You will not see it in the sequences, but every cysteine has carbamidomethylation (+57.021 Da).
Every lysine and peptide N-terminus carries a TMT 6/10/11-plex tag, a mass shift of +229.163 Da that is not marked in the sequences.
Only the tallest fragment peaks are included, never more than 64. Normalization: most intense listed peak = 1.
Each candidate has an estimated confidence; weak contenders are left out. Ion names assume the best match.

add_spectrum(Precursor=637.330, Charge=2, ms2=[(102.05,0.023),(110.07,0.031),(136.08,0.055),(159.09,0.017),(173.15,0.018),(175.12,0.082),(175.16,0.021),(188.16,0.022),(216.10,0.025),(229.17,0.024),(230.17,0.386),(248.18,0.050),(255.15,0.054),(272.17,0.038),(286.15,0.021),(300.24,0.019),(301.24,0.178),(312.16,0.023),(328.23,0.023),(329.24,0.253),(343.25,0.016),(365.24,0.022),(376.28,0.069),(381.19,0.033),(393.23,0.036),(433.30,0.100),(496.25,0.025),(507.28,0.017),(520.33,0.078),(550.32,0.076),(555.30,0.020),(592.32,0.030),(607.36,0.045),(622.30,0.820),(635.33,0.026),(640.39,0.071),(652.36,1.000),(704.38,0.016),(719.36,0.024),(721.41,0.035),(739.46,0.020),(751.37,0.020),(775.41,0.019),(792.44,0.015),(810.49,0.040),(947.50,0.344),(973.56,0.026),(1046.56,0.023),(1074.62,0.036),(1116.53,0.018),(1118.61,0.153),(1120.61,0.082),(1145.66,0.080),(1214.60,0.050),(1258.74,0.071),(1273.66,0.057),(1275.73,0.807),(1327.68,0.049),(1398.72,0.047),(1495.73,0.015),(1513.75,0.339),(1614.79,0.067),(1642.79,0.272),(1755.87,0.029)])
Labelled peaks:
175.12 y1+ +R
272.17 y2+ +P
555.30 y4+ +PW
652.36 y5+ +P
393.23 b1+ +Y
507.28 b3+ +GG
622.30 b4+ +D
719.36 b5+ +P
255.15 y2-NH3+
635.33 y5-NH3+
365.24 a1+
1273.66 parent+
381.19 internal PPW
136.08 imm. Y
159.09 imm. W
230.17 intact tag
Sequence: YGGDPPWPR
Estimated confidence: 99%
Modifications: only the fixed ones | Elemental formula: C57[13C]4H85N14[15N]O15 | Matched intensity: 41% | Bonds covered: 6 of 8 | Protein's organism: Homo sapiens | Neutral mass: 1272.645 Da

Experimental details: The sample is from Homo sapiens. The sample: material: esophageal biopsy; multiplexed: Barrett's esophagus, paired adjacent normal and non-Barrett's control biopsies. Enzyme used for proteolysis: trypsin. Instrument for these spectra: Q Exactive HF-X. Note that fragments of known charge are reported as if singly charged.